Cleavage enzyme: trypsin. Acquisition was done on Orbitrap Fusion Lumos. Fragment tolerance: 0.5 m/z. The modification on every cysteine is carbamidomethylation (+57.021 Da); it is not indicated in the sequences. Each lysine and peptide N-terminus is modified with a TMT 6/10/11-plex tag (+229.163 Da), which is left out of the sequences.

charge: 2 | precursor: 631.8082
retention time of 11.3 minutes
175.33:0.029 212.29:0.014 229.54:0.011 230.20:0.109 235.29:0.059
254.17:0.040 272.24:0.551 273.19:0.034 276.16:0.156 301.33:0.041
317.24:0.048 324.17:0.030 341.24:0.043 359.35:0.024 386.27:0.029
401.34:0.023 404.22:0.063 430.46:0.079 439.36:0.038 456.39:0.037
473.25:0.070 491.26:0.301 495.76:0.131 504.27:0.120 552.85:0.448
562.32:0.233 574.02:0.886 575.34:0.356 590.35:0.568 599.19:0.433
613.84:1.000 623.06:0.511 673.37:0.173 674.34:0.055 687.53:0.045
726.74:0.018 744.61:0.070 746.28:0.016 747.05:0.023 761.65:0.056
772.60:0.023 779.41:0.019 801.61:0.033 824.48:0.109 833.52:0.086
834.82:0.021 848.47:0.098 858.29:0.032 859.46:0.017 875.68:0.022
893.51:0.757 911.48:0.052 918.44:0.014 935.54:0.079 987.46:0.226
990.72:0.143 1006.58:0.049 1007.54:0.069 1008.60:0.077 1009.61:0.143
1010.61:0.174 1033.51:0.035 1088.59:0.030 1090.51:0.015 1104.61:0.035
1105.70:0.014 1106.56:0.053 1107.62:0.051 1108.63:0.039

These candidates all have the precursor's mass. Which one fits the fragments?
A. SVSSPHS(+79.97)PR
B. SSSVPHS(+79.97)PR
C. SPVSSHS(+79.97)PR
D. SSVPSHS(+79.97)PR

Answer: B, SSSVPHS(+79.97)PR. Looking at matched b and y ions, we get 11 for A, 17 for B, 9 for C and 12 for D.

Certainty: 0.99
Annotation: {"893.51": "b(7)-H3PO4", "590.35": "b(4)", "272.24": "y(2)", "623.06": "p-H2O(2+)", "575.34": "y(5)-H3PO4", "491.26": "b(3)", "562.32": "a(4)", "673.37": "y(5)", "495.76": "b(8)-H3PO4(2+)", "824.48": "b(6)", "848.47": "y(8)-H3PO4", "473.25": "b(3)-H2O", "404.22": "b(2)", "317.24": "b(1)", "687.53": "b(5)", "341.24": "y(3)-H3PO4", "254.17": "y(2)-H2O", "1088.59": "b(8)", "386.27": "b(2)-H2O"}